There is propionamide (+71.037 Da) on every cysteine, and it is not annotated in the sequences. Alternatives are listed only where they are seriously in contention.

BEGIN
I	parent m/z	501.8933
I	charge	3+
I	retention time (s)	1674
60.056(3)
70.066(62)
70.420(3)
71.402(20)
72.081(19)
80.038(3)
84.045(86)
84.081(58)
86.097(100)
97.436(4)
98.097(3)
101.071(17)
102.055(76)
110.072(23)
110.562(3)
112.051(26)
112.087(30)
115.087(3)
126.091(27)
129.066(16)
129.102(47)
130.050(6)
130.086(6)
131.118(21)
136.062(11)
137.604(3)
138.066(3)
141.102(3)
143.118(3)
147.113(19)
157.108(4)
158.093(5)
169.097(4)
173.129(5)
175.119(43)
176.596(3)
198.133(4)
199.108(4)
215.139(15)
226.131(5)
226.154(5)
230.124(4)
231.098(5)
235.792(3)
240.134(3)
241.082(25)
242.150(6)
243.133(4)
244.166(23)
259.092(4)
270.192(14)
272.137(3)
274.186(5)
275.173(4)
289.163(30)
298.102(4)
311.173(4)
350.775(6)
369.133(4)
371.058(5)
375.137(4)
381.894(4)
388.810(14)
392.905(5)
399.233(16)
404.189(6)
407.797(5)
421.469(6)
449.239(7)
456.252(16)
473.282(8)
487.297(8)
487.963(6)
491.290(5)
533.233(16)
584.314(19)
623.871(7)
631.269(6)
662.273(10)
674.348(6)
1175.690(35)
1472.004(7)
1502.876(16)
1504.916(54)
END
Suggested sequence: RLEGQEEEEDNR, 99%
PTMs: none; Molecular formula: C58H94N20O27; Monoisotopic mass: 1502.6597 Da; Precursor mass error: -1.1 ppm; Intensity explained: 39%; Bonds covered: 9 of 11; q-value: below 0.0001; Precursor neutral mass: 1502.658 Da
Labelled peaks: imm(E-H2O) at 84.045, imm(L/I) at 86.097, imm(Q) at 101.071, imm(E) at 102.055, imm(R-NH3) at 112.087, y1-H2O at 157.108, y1-NH3 at 158.093, y1 at 175.119, b2 at 270.192, y2-NH3 at 272.137, y2 at 289.163, b3 at 399.233, y3 at 404.189, b4 at 456.252, y4 at 533.233, b5 at 584.314, y5 at 662.273

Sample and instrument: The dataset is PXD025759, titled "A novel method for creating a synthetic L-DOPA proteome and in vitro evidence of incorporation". The origin of the sample is Homo sapiens. Proof-of-concept study creating L-DOPA-containing peptides by enzymatic tyrosinase conversion of a whole-proteome digest, to support detection of L-DOPA misincorporation into proteins. A pooled digest of untreated SH-SY5Y neuroblastoma cells was analysed unconverted and after tyrosinase conversion at three enzyme-to-peptide ratios. SH-SY5Y pellets lysed in urea/thiourea/C7BzO, reduced (TCEP), acrylamide-alkylated, trypsin digested, C18 cleaned; pooled digest reacted with tyrosinase (borate, ascorbate, hydroxylamine, 30 °C 4 h), 3 kDa filtered; nanoLC C18 140 min, Q Exactive Plus DDA top12. Digestion protease: trypsin.